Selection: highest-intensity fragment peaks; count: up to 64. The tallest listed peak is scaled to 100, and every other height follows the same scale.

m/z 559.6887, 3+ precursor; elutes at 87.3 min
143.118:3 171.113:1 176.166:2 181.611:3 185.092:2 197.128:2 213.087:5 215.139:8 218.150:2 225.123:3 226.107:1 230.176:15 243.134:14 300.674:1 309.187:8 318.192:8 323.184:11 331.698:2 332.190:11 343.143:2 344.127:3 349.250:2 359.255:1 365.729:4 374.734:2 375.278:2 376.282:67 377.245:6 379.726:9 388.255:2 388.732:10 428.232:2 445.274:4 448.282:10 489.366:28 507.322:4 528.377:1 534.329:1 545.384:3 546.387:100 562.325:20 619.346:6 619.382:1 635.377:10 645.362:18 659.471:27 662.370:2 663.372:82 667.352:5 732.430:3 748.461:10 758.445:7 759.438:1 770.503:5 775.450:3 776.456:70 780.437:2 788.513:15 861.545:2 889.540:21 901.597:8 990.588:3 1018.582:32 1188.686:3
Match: [TMT6plex]-FANTLLELGIK[TMT6plex]
ID confidence: 0.99
Molecular formula: C73[13C]8H135N15[15N]2O20
Precursor error: +9.8 ppm
Intensity explained: 81%
Backbone bonds with an ion: 10 of 10
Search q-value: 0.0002
From protein: Acetyl-coenzyme A synthetase (acs, P27550)
Species: Escherichia coli
Residues whose order the peaks leave open: none
Labelled peaks: 376.282 (y(1)); 489.366 (y(2)); 546.387 (y(3)); 659.471 (y(4)); 788.513 (y(5)); 901.597 (y(6)); 377.245 (b(1)); 448.282 (b(2)); 562.325 (b(3)); 663.372 (b(4)); 776.456 (b(5)); 889.540 (b(6)); 1018.582 (b(7)); 1188.686 (b(9)); 359.255 (y(1)-NH3); 528.377 (y(3)-H2O); 770.503 (y(5)-H2O); 645.362 (b(4)-H2O); 758.445 (b(5)-H2O); 759.438 (b(5)-NH3); 349.250 (a(1)); 534.329 (a(3)); 635.377 (a(4)); 748.461 (a(5)); 861.545 (a(6)); 990.588 (a(7)); 143.118 (internal LG-CO); 171.113 (internal LG); 197.128 (internal TL-H2O); 215.139 (internal TL); 225.123 (internal LE-H2O); 243.134 (internal LE)

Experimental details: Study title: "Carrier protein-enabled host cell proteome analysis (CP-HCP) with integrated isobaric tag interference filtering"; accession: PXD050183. The biological source of the sample is Escherichia coli. Sample details: strain: DH5-alpha; material: cell lysate digest; medium: LB broth. Digestion: trypsin. Instrument = Orbitrap Fusion; fragmentation = HCD.